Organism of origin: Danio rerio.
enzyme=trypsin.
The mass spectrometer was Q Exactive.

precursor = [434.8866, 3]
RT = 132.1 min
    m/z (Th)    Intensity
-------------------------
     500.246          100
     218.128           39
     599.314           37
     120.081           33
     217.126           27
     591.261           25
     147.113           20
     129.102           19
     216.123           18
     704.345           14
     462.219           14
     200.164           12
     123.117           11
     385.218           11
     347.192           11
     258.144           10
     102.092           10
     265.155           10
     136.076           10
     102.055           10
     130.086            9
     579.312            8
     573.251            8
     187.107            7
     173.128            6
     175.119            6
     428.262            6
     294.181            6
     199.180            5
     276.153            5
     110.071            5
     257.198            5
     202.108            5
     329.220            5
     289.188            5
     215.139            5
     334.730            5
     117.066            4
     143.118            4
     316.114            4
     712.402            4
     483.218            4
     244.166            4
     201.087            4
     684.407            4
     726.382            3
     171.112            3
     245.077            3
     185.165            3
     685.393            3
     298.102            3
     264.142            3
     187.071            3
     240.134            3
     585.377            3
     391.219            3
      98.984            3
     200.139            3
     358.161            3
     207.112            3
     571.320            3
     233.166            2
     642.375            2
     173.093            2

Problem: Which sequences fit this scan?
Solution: RLDDVLEDAEK
Confidence: 90%

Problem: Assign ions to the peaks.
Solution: 147.113 y1 +K; 276.153 y2 +E; 347.192 y3 +A; 462.219 y4 +D; 591.261 y5 +E; 704.345 y6 +L; 385.218 b3 +RLD; 500.246 b4 +D; 599.314 b5 +V; 712.402 b6 +L; 129.102 y1-H2O; 130.086 y1-NH3; 258.144 y2-H2O; 573.251 y5-H2O; 483.218 b4-NH3; 571.320 a5; 684.407 a6; 173.093 int. AE-CO; 187.071 int. DA; 201.087 int. AE; 245.077 int. ED; 298.102 int. EDA-H2O; 316.114 int. EDA; 358.161 int. LED; 102.055 imm(E)

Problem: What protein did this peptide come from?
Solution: 26S proteasome non-ATPase regulatory subunit 6 (psmd6, Q7ZWE5), residues 80 to 90.

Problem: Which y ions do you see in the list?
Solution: y1, y2, y3, y4, y5 and y6.

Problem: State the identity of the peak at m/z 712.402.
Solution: The signal at m/z 712.402 is annotated b6: the first 6 residues (RLDDVL), charge 1+.